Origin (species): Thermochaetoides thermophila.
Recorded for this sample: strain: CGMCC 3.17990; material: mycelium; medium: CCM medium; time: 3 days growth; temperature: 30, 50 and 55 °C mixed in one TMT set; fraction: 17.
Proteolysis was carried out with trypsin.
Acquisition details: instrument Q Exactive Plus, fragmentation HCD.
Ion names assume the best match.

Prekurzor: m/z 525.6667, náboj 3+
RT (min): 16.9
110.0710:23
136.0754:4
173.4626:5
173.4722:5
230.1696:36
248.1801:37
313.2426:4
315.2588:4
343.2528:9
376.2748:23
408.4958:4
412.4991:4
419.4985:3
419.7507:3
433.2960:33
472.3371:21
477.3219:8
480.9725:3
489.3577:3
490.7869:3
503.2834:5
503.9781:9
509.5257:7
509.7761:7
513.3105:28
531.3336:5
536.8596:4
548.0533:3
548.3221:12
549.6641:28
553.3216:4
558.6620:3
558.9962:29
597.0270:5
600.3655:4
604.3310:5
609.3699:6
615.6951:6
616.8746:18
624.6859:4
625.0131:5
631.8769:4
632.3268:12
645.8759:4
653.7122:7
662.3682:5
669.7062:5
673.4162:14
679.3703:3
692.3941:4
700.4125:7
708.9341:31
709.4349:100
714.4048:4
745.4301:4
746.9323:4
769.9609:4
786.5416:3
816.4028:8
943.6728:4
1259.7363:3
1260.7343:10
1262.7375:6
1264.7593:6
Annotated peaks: y(1) 376.27, y(4) 943.67, y(4)(2+) 472.34, y(5)(2+) 536.86, y(6)(2+) 616.87, b(1) 343.25, b(2) 503.28, b(3) 632.33, b(6)(2+) 600.37, a(1) 315.26, a(3) 604.33, cleaved tag 230.17
Ranking:
1. [+229.1629]-LC[+57.0215]EPLK[+229.1629]K[+229.1629]: probable
Mods: a TMT 6/10/11-plex tag on the N-terminus, carbamidomethylation on C2, a TMT 6/10/11-plex tag on K6 and a TMT 6/10/11-plex tag on K7; Formula: C63[13C]12H130N13[15N]3O17S; Monoisotopic mass: 1573.9834 Da; Precursor error: -3.3 ppm; Explained intensity: 21%; Bond coverage: 4 of 6; Protein: Importin N-terminal domain-containing protein (CTHT_0022490, G0S4E1); Species: Chaetomium thermophilum; Observed mass: 1573.978 Da; Order not fixed by the main ion series: P4-K6